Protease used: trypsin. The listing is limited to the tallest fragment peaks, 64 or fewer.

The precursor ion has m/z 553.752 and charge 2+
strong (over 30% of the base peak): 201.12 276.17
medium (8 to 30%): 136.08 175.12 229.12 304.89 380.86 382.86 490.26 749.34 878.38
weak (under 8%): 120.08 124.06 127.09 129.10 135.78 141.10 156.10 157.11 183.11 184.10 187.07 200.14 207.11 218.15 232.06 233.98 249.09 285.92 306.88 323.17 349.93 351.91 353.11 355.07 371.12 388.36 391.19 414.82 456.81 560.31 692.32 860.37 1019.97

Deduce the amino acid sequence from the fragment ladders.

With a charge of 2+, the precursor at m/z 553.752 amounts to 1105.489 Da as a neutral molecule.

y ladder, read from the C-terminal end, beginning with water plus a proton (19.018):
y1 175.12: +156.10 = R
y2 276.17: +101.05 = T
y3 391.19: +115.02 = D
y4 490.26: +99.07 = V
y6 692.32: +202.06 = possibly A + M, or C + V, or D + S
y7 749.34: +57.02 = G
y8 878.38: +129.04 = E
Intact peptide (MH+) less the final y ion: 228.12 = possibly D + L/I, or E + V

The steps fix [gap 228.12]EG[gap 202.06]VDTR, where a mass stands for residues that they leave open.

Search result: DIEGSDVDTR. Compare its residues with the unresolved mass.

- DI: calculated 228.111, observed 228.12
- SD: calculated 202.059, observed 202.06
The whole peptide comes to 1105.489 Da, against 1105.489 measured.

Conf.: confident
Assignments: 175.12 (y1), 276.17 (y2), 391.19 (y3), 490.26 (y4), 692.32 (y6), 749.34 (y7), 878.38 (y8), 229.12 (b2), 157.11 (y1-H2O), 860.37 (y8-H2O), 201.12 (a2), 187.07 (EG internal)